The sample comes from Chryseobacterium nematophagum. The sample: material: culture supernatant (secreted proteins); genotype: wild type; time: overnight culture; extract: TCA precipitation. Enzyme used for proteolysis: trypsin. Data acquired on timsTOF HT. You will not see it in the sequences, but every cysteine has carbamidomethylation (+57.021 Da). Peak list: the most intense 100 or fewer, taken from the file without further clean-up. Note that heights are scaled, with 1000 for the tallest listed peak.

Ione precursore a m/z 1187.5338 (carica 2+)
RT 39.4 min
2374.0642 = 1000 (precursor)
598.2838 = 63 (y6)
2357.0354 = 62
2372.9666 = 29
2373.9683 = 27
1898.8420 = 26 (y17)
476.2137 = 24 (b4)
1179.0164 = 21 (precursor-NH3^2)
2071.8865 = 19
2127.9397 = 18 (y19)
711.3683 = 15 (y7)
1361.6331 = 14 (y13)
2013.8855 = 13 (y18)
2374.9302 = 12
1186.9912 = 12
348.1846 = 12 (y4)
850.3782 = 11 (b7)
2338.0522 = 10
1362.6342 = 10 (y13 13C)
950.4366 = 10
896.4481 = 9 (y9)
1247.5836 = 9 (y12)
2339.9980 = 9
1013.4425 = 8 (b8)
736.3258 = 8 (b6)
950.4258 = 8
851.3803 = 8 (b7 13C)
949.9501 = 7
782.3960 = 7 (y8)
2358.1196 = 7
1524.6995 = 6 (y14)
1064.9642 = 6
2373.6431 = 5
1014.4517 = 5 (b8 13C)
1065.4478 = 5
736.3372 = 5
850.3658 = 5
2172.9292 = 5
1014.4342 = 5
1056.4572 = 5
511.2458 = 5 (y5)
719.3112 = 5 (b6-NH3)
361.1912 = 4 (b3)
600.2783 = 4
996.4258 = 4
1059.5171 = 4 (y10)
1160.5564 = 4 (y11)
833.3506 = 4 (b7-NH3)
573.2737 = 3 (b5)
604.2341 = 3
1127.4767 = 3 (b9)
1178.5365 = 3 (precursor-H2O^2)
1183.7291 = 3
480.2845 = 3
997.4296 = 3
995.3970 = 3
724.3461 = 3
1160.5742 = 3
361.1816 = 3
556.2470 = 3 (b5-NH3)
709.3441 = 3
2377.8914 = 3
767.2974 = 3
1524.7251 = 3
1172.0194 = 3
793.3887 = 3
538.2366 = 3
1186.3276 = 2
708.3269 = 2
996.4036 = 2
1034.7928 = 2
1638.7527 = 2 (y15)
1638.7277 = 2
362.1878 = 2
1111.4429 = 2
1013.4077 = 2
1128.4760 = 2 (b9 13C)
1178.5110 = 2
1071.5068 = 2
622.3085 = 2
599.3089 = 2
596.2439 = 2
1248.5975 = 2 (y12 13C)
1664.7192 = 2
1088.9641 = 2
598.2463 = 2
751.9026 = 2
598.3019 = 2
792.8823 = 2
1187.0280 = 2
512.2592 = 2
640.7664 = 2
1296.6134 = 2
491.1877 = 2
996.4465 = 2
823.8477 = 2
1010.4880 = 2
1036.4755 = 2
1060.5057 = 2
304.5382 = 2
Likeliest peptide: FVNDPYNYNSTYNAISYSGGK
Probability correct: 0.90
Calculated monoisotopic mass: 2373.0550 Da
Mass error: -0.8 ppm
Share of listed intensity explained: 79%
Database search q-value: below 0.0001
Order not shown by the fragments: F1-V2, S18-K21